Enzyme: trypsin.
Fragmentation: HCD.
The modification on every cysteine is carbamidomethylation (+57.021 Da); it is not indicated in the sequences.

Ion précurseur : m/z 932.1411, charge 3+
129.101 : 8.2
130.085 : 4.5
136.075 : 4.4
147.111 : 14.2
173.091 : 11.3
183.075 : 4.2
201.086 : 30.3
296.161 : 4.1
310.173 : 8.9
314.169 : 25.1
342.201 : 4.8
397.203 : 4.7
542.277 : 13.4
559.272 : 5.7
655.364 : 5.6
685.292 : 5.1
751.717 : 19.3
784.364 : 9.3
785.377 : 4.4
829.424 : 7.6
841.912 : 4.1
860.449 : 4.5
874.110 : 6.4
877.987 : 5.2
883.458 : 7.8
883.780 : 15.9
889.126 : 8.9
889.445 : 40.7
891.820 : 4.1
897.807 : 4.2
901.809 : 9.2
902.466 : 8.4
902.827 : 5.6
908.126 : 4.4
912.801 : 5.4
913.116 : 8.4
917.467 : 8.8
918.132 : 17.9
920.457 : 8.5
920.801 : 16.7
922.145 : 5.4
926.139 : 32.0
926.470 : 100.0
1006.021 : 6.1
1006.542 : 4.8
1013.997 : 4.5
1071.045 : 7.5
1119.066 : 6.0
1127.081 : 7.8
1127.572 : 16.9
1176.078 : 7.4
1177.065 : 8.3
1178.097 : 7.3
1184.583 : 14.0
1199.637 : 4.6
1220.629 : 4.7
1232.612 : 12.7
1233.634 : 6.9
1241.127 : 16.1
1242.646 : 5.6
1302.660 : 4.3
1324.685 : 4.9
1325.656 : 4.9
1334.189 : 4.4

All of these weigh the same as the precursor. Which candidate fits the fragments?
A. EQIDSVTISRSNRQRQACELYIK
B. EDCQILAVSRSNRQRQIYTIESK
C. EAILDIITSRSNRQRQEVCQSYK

C, that is, EAILDIITSRSNRQRQEVCQSYK. The number of matched b and y ions is 2 for A, 3 for B and 16 for C.

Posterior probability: 0.99
Fragment assignments:
147.111: y1
310.173: y2
397.203: y3
685.292: y5
784.364: y6
841.912: y13++
1013.997: y16++
1127.081: y18++
1184.583: y19++
1241.127: y20++
889.126: y22+++
201.086: b2
314.169: b3
542.277: b5
655.364: b6
1199.637: b11
1006.021: b17++
1324.685: b22++
129.101: y1-H2O
130.085: y1-NH3
1176.078: y19-NH3++
1232.612: y20-NH3++
183.075: b2-H2O
296.161: b3-H2O
173.091: a2
926.139: p-H2O+++
926.470: p-NH3+++
342.201: int. ILD
136.075: Y immonium